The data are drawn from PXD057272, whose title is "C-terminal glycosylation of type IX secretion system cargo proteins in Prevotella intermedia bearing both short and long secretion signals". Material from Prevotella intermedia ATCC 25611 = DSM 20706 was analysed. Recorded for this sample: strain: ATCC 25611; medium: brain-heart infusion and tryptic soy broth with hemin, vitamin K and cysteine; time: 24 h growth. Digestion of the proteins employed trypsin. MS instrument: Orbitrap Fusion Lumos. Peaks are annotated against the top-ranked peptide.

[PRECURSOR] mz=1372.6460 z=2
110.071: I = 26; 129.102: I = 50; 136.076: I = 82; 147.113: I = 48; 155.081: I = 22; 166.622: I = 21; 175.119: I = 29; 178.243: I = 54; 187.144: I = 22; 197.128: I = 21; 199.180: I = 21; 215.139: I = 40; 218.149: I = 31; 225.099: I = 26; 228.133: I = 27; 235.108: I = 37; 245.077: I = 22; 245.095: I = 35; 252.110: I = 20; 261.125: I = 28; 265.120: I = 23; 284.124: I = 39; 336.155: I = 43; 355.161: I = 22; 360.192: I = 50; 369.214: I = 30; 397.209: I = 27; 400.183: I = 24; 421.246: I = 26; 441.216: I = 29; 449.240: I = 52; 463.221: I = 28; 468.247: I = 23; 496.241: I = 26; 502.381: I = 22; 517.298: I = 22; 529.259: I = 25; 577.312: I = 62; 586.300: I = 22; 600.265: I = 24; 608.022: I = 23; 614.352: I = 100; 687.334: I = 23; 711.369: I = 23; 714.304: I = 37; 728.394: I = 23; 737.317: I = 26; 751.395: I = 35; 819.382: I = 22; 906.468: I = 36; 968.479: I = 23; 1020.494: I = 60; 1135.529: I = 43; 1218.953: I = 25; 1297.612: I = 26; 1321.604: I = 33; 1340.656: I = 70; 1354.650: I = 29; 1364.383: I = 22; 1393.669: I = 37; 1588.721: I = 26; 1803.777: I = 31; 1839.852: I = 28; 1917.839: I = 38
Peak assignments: y1 (147.113), y2 (218.149), y5 (517.298), y6 (614.352), y7 (728.394), y16 (1839.852), b1 (155.081), b8 (1020.494), b15 (1917.839), y1-H2O (129.102), y7-NH3 (711.369), p-CH4SO++ (1340.656), internal PGE (284.124), internal PGEL (397.209), internal PGELA (468.247), immonium Y (136.076)
Best hit: [Delta:H(2)C(2)]-QRYGNLFDM[Oxidation]YEEITDVNPGELAK
Reliability: long shot
Not ruled out: none close